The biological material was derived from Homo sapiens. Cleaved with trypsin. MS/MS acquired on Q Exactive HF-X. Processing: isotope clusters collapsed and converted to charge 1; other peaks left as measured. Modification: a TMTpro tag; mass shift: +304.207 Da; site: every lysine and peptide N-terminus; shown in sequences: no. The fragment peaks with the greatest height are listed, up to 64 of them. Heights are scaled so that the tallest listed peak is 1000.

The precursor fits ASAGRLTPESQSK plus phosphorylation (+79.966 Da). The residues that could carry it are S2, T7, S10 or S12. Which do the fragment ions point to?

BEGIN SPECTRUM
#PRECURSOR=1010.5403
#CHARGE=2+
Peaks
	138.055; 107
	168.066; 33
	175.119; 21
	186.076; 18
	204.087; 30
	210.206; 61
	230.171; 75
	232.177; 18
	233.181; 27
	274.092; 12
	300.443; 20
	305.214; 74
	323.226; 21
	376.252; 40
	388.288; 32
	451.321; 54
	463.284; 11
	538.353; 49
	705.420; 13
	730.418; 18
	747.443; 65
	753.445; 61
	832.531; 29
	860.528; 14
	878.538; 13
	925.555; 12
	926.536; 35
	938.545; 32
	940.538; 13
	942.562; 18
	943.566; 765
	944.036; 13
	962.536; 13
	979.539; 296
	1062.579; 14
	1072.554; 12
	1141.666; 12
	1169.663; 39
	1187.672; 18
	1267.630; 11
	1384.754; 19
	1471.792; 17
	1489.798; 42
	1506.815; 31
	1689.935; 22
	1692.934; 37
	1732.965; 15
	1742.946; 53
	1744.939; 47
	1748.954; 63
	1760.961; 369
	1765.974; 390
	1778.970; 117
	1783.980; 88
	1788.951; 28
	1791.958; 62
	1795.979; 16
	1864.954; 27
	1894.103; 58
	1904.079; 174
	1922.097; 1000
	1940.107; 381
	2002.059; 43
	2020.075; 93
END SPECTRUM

The modification lies on T7, hence ASAGRLT[Phospho]PESQSK. A fit to y4 at 753.445, y6 at 979.539 and b9 at 1267.630 is obtained with T7 and not with S10. T7, not S2, is consistent with b2 at 463.284, b5 at 747.443 and b6 at 860.528. There is a fit between y2 at 538.353, y4 at 753.445 and y6 at 979.539 and T7, and none between y2 at 538.353, y4 at 753.445 and y6 at 979.539 and S12.

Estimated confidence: confident, 99%
Peak labels: 305.214 = whole tag | 376.252 = b1 | 451.321 = y1 | 463.284 = b2 | 538.353 = y2 | 730.418 = b5-NH3 | 747.443 = b5 | 753.445 = y4 | 832.531 = a6 | 860.528 = b6 | 943.566 = b7-H3PO4 | 979.539 = y6 | 1062.579 = y7-H3PO4 | 1169.663 = b9-H3PO4 | 1267.630 = b9 | 1384.754 = b11-H3PO4 | 1471.792 = b12-H3PO4 | 2020.075 = prec